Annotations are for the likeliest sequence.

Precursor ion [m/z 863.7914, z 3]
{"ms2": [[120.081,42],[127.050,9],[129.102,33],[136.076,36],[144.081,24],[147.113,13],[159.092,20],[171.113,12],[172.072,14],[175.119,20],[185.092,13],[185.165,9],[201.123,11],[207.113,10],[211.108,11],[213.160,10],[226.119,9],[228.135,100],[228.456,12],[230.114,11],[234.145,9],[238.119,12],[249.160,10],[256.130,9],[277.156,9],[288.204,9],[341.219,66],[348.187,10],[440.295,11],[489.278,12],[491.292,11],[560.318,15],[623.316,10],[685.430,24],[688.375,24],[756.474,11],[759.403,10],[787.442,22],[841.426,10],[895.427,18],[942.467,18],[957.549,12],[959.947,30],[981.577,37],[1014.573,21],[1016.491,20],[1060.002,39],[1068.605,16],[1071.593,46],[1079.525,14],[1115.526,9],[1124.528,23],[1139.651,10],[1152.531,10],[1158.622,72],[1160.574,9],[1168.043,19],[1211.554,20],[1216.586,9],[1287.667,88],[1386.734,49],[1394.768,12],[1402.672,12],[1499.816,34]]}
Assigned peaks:
147.113  y(1)
685.430  y(6)
756.474  y(7)
981.577  y(9)
491.292  y(9)^2+
1068.605  y(10)
1139.651  y(11)
1394.768  y(14)
129.102  y(1)-H2O
759.403  b(7)-H2O
207.113  a(2)
120.081  imm. F
Proposed sequence: SFTQVTLPSFSPSAASPQAPTLQVK
Probability: 90%
Modifications: none; Calculated mass: 2588.3486 Da; Backbone bonds with an ion: 7 of 24; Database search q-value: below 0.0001; Source protein: Sterol regulatory element-binding protein 2 (SREBF2, Q12772); Position in protein: 91-115; Order not fixed by the main ion series: S1-S11, P12-A14, P17-Q18, P20-V24

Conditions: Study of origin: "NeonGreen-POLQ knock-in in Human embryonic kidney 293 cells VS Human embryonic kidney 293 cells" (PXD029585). This sample is of Homo sapiens origin. The sample: strain: HEK-293T; material: nuclear extract; extract: mNeonGreen-Trap immunoprecipitation. Proteolytic enzyme: trypsin. MS/MS on Orbitrap Exploris 480, fragmentation by HCD.